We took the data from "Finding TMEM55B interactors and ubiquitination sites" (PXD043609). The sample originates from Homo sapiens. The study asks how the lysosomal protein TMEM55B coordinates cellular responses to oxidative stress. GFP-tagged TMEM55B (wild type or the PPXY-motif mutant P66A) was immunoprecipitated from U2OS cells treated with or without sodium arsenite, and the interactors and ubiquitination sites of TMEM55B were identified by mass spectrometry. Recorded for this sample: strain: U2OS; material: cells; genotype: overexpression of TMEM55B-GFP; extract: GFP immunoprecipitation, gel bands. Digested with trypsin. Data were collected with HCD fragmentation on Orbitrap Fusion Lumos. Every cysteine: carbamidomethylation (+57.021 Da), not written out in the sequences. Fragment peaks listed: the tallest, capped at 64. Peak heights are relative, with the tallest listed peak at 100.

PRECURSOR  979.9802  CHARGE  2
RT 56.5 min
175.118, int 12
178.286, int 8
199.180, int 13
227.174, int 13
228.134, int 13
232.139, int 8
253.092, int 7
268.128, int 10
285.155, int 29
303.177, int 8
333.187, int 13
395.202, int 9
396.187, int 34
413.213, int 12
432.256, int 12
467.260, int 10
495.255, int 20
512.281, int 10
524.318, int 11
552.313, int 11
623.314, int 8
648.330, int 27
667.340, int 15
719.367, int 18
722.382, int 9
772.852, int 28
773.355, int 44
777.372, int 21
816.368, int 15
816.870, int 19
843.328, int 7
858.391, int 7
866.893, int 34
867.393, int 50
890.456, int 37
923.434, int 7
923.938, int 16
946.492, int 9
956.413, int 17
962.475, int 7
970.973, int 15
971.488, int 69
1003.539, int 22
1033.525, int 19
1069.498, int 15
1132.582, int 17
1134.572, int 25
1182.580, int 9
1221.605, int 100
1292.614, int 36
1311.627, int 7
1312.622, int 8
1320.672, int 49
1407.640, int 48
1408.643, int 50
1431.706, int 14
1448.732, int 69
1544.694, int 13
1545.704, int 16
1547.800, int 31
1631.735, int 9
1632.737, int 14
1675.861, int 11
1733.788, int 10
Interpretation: LLTSHDCEILESEVTGR
How sure: confident, 99%
PTMs: only the fixed ones | Elemental formula: C81H135N23O31S | Error: +2.2 ppm | Matched intensity: 51% | Organism: Homo sapiens | Measured neutral mass: 1957.946 Da | Stretches of unproven order: S12-E13
Labelled peaks:
175.118, int 12 y1+
178.286, int 8 none
199.180, int 13 a2+
227.174, int 13 b2+
228.134, int 13 none
232.139, int 8 y2+
253.092, int 7 none
268.128, int 10 none
285.155, int 29 none
303.177, int 8 none
333.187, int 13 y3+
395.202, int 9 none
396.187, int 34 none
413.213, int 12 none
432.256, int 12 y4+
467.260, int 10 none
495.255, int 20 none
512.281, int 10 none
524.318, int 11 a5+
552.313, int 11 b5+
623.314, int 8 none
648.330, int 27 y6+
667.340, int 15 b6+
719.367, int 18 none
722.382, int 9 none
772.852, int 28 y13++
773.355, int 44 y13++ 13C
777.372, int 21 y7+
816.368, int 15 y14++
816.870, int 19 y14++ 13C
843.328, int 7 none
858.391, int 7 none
866.893, int 34 y15++
867.393, int 50 y15++ 13C
890.456, int 37 y8+
923.434, int 7 y16++
923.938, int 16 none
946.492, int 9 none
956.413, int 17 b8+
962.475, int 7 none
970.973, int 15 p-H2O++
971.488, int 69 none
1003.539, int 22 y9+
1033.525, int 19 none
1069.498, int 15 b9+
1132.582, int 17 y10+
1134.572, int 25 none
1182.580, int 9 b10+
1221.605, int 100 none
1292.614, int 36 y11+
1311.627, int 7 b11+
1312.622, int 8 b11+ 13C
1320.672, int 49 none
1407.640, int 48 y12+
1408.643, int 50 y12+ 13C
1431.706, int 14 none
1448.732, int 69 none
1544.694, int 13 y13+
1545.704, int 16 y13+ 13C
1547.800, int 31 none
1631.735, int 9 y14+
1632.737, int 14 y14+ 13C
1675.861, int 11 none
1733.788, int 10 none